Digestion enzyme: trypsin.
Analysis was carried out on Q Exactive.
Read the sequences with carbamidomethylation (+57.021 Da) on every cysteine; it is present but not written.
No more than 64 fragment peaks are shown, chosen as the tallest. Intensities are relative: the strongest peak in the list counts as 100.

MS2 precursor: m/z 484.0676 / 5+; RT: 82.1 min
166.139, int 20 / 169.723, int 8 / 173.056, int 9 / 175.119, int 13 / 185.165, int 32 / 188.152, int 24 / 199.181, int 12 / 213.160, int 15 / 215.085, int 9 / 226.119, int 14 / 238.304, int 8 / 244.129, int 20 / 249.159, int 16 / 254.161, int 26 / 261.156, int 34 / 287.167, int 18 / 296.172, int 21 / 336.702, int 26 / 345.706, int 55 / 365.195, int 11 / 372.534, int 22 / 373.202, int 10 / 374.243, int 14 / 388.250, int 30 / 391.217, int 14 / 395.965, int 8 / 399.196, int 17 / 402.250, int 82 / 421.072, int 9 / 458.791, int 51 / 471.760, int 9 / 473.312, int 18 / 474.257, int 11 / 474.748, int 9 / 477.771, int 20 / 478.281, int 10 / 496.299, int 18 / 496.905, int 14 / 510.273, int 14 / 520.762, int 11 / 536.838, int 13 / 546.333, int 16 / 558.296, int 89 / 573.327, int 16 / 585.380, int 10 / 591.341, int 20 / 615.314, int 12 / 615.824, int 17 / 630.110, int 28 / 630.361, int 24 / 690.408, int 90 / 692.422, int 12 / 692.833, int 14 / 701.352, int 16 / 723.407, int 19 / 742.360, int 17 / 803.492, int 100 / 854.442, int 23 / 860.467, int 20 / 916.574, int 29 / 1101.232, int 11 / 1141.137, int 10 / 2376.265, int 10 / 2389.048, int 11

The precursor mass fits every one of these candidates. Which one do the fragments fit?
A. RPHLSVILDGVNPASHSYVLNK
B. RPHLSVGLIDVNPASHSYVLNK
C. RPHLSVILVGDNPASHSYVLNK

(C)

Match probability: 99%
Fragment annotation: 803.492 b7, 690.408 b6, 558.296 y10^2+, 402.250 b7^2+, 345.706 b6^2+, 458.791 b8^2+, 261.156 y2, 185.165 int. VI-28, 916.574 b8, 254.161 b2, 336.702 b6-18^2+, 372.534 y10^3+, 296.172 b5^2+, 860.467 y7, 591.341 b5, 244.129 y2-17, 723.407 y6, 287.167 b5-18^2+, 473.312 y4, 742.360 y14-17^2+, 573.327 b5-18, 701.352 y13^2+, 213.160 int. VI, 692.833 y13-17^2+, 391.217 b3, 374.243 y3, 536.838 b10^2+, 615.314 y11^2+, 474.257 y8^2+, 173.056 int. GD